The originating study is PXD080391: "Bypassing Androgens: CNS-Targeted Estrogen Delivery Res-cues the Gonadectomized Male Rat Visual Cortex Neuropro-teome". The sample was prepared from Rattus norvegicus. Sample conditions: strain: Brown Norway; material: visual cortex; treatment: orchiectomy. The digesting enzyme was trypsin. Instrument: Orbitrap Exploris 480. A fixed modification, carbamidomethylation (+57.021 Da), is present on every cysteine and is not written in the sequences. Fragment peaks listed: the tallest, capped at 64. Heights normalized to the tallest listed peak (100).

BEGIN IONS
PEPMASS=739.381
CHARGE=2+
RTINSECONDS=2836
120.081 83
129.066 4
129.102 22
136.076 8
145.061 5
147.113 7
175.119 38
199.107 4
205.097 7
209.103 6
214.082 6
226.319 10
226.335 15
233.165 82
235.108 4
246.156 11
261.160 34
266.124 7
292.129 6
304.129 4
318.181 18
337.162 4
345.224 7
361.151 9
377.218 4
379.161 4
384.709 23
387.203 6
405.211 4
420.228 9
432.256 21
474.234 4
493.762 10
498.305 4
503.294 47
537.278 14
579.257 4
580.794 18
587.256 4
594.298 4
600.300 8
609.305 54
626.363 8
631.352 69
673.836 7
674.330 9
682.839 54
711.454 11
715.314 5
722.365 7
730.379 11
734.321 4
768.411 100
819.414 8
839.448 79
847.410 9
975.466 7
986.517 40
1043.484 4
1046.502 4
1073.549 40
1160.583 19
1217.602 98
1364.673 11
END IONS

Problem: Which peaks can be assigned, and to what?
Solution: 175.119 is y1 +R, 246.156 is y2 +A, 345.224 is y3 +V, 432.256 is y4 +S, 503.294 is y5 +A, 631.352 is y6 +Q, 768.411 is y7 +H, 384.709 is y7(2+), 839.448 is y8 +A, 420.228 is y8(2+), 986.517 is y9 +F, 493.762 is y9(2+), 1073.549 is y10 +S, 537.278 is y10(2+), 1160.583 is y11 +S, 580.794 is y11(2+), 1217.602 is y12 +G, 609.305 is y12(2+), 1364.673 is y13 +F, 682.839 is y13(2+), 261.160 is b2 +LF, 318.181 is b3 +G, 405.211 is b4 +S, 847.410 is b8, 975.466 is b9 +Q, 1046.502 is b10 +A, 600.300 is y12-H2O(2+), 673.836 is y13-H2O(2+), 674.330 is y13-NH3(2+), 387.203 is b4-H2O, 474.234 is b5-H2O, 233.165 is a2, 377.218 is a4, 819.414 is a8, 730.379 is parent-H2O(2+), 145.061 is int(GS), 205.097 is int(FG), 209.103 is int(AH), 235.108 is int(SF), 266.124 is int(HQ), 292.129 is int(FGS), 337.162 is int(AHQ), 379.161 is int(FGSS), 120.081 is immonium F

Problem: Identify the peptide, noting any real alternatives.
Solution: LFGSSFAHQASVAR - 99%

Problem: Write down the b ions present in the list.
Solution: b2, b3, b4, b8, b9 and b10.

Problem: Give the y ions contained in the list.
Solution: y1, y2, y3, y4, y5, y6, y7, y8, y9, y10, y11, y12 and y13.